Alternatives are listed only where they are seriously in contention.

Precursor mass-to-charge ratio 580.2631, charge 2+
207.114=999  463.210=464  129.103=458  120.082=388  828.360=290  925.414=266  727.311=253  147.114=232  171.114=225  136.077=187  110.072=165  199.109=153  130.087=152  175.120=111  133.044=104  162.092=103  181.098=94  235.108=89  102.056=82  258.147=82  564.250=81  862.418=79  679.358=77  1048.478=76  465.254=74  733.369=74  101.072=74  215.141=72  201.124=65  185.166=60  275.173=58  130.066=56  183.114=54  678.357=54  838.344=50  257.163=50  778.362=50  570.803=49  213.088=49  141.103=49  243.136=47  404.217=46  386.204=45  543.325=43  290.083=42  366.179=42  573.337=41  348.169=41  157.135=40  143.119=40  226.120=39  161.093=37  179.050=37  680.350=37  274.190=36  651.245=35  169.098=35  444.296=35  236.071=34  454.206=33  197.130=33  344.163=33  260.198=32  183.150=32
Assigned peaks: 147.114 [y1]; 275.173 [y2]; 404.217 [y3]; 564.250 [y4]; 727.311 [y5]; 828.360 [y6]; 925.414 [y7]; 463.210 [y7++]; 235.108 [b2]; 129.103 [y1-H2O]; 130.087 [y1-NH3]; 257.163 [y2-H2O]; 258.147 [y2-NH3]; 386.204 [y3-H2O]; 454.206 [y7-H2O++]; 207.114 [a2]; 171.114 [internal-PT-CO]; 181.098 [internal-PT-H2O]; 199.109 [internal-PT]; 290.083 [internal-C[Carbamidomethyl]Q[Deamidated]]; 651.245 [internal-PTYC[Carbamidomethyl]Q[Deamidated]]; 101.072 [imm(Q)]; 120.082 [imm(F)]; 133.044 [imm(C(cam))]; 136.077 [imm(Y)]
Candidates, best first:
* SFPTYC[Carbamidomethyl]Q[Deamidated]QK - secure
PTMs: carbamidomethylation on C6 and deamidation on Q7
Molecular formula: C51H74N12O17S
Monoisotopic mass: 1158.5016 Da
Intensity explained: 69%
Backbone bonds with an ion: 7 of 8
Protein match: Complement factor I (CFI, P05156)
Protein positions: 81-89
Organism: Homo sapiens
Observed mass: 1158.512 Da

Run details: Sample from Homo sapiens. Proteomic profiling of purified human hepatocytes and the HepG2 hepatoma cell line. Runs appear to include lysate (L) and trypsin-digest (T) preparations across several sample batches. Digested with trypsin. Fragmentation was carried out by HCD.